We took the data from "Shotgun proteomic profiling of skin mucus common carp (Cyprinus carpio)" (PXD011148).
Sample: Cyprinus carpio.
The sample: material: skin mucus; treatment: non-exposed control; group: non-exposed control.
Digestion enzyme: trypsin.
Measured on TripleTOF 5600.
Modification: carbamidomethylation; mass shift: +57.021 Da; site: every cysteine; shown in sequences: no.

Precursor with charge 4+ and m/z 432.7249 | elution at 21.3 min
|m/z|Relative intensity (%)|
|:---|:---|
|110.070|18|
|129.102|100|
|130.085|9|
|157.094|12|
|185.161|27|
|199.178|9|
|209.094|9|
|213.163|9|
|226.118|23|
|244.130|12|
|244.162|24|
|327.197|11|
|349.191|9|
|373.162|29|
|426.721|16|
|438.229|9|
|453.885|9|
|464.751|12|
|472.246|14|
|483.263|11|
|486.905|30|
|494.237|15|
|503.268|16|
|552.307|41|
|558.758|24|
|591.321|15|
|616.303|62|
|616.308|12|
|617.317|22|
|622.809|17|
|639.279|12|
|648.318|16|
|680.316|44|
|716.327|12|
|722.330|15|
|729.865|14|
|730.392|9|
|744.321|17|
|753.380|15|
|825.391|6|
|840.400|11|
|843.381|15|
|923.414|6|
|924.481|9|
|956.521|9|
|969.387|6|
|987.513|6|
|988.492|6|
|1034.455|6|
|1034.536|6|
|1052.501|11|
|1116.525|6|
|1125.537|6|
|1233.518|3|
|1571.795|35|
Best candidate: GVIVDKEFSHPQM(+15.99)PK - confident, 99%
Mods: oxidation on M13
Formula: C77H122N20O23S
Monoisotopic mass: 1726.8712 Da
Precursor error: -0.4 ppm
Bonds covered: 10 of 14
Precursor neutral mass: 1726.870 Da
Residues whose order the peaks leave open: G1-V2, P11-M13, P14-K15
Marked peaks: 244.162 y(2), 616.308 y(5), 753.380 y(6), 840.400 y(7), 494.237 y(8)²⁺, 1116.525 y(9), 558.758 y(9)²⁺, 622.809 y(10)²⁺, 680.316 y(11)²⁺, 453.885 y(11)³⁺, 729.865 y(12)²⁺, 486.905 y(12)³⁺, 1571.795 y(13), 130.085 y(1)-NH3, 648.318 y(11)-CH4SO²⁺, 129.102 a(2), 226.118 internal PQ, 244.130 internal DK, 110.070 immonium H